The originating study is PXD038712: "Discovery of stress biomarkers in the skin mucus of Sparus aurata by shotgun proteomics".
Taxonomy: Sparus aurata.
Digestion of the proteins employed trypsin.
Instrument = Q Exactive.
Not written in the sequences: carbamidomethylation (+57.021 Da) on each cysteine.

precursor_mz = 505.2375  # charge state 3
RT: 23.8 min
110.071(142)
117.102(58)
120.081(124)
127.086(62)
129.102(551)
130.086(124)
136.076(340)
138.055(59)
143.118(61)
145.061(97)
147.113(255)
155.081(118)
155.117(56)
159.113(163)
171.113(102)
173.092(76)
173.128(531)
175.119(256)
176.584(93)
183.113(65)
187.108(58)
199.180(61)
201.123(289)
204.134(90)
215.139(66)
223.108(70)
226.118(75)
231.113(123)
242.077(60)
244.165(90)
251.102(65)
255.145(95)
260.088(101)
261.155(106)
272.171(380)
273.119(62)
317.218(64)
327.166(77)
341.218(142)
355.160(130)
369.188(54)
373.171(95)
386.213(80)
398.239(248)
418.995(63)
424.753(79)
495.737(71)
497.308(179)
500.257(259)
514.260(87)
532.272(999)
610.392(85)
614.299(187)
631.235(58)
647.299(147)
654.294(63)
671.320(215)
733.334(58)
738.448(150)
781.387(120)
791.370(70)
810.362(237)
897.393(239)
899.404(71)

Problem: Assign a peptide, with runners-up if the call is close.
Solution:
- IGDSLENNGNNNPR: firm

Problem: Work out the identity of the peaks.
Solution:
143.118	a2
171.113	b2
175.119	y1
242.077	int(GDS-H2O)
255.145	y2-NH3
260.088	int(GDS)
272.171	y2
355.160	b4-H2O
369.188	y3-NH3
373.171	b4
386.213	y3
500.257	y4
614.299	y5
654.294	y6-NH3
671.320	y6
899.404	y8

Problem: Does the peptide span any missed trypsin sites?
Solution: Count: 0.